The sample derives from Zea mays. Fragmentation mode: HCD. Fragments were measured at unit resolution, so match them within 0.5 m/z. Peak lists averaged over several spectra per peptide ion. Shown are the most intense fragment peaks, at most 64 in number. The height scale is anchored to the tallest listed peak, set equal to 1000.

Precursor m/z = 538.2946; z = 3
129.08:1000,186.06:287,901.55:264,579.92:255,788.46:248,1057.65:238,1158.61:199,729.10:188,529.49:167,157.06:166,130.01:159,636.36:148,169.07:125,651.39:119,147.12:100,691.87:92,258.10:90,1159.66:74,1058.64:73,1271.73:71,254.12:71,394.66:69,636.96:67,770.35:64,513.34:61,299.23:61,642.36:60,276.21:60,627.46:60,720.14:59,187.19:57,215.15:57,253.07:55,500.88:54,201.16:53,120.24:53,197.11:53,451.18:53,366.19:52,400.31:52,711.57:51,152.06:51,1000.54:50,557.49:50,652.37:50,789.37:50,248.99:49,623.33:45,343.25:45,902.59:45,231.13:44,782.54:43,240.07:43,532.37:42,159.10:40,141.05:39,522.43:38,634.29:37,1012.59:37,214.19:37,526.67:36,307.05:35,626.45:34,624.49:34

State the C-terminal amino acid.
Lysine (K)

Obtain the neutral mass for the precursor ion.
Applying (m/z − 1.00728) × 3 yields 1611.862 Da.

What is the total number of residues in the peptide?
Peptide length = 15 residues.

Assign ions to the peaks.
147.12 is y1, 276.21 is y2, 651.39 is y5, 788.46 is y6, 901.55 is y7, 1000.54 is y8, 500.88 is y8²⁺, 1057.65 is y9, 529.49 is y9²⁺, 1158.61 is y10, 579.92 is y10²⁺, 1271.73 is y11, 636.36 is y11²⁺, 729.10 is y13²⁺, 157.06 is b2, 214.19 is b3, 258.10 is y2-H2O, 186.06 is a3, 129.08 is a2 or y1-H2O, 691.87 is y12-NH3²⁺ or y12-H2O²⁺, 120.24 is immonium F, 652.37 is y5 isotope, 789.37 is y6 isotope, 902.59 is y7 isotope, 1058.64 is y9 isotope, 1159.66 is y10 isotope

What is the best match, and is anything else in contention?
GVGQLTGVLHDFLEK, 99%

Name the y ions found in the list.
y1, y2, y5, y6, y7, y8, y9, y10, y11 and y13.

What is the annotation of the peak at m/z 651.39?
The peak at m/z 651.39 belongs to y5, i.e. the last 5 residues (DFLEK), charge 1+.

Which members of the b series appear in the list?
b2 and b3.